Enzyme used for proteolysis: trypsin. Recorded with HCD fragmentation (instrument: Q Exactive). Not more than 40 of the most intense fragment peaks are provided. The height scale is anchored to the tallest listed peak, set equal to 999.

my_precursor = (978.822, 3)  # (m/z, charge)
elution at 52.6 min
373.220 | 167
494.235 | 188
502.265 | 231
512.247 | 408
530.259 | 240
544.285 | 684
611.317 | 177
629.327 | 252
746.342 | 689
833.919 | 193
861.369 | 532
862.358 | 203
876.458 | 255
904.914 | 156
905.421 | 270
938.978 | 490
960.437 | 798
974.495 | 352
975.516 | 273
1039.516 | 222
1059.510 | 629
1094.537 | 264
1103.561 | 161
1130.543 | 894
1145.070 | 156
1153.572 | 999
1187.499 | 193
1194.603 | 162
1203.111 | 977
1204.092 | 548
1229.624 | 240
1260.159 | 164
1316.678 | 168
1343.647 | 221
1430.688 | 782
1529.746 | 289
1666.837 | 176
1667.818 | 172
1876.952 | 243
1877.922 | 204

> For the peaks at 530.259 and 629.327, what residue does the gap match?
The interval measures 99.068 and matches valine (V), residue mass 99.068.

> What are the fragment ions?
y3 = 373.220, a7 = 502.265, b7-H2O = 512.247, b7 = 530.259, y5 = 544.285, b8-H2O = 611.317, b8 = 629.327, y7 = 746.342, y16^2 = 833.919, y8 = 861.369, y18^2 = 938.978, y9 = 960.437, y19^2 = 974.495, y10 = 1059.510, y21-NH3^2 = 1094.537, y11 = 1130.543, y22-NH3^2 = 1145.070, y22^2 = 1153.572, y23-NH3^2 = 1194.603, y23^2 = 1203.111, y12 = 1229.624, y26^2 = 1316.678, y13 = 1343.647, y14 = 1430.688, y15 = 1529.746, y16 = 1666.837, y18 = 1876.952

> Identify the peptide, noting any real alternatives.
GASSGGIVTQEAPIHVSNVAVVDSDGNPTR [99%]

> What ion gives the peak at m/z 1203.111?
The signal at m/z 1203.111 corresponds to y23^2, namely the last 23 residues (VTQEAPIHVSNVAVVDSDGNPTR), charge 2+.

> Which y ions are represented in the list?
y3, y5, y7, y8, y9, y10, y11, y12, y13, y14, y15, y16, y18, y19, y22, y23 and y26.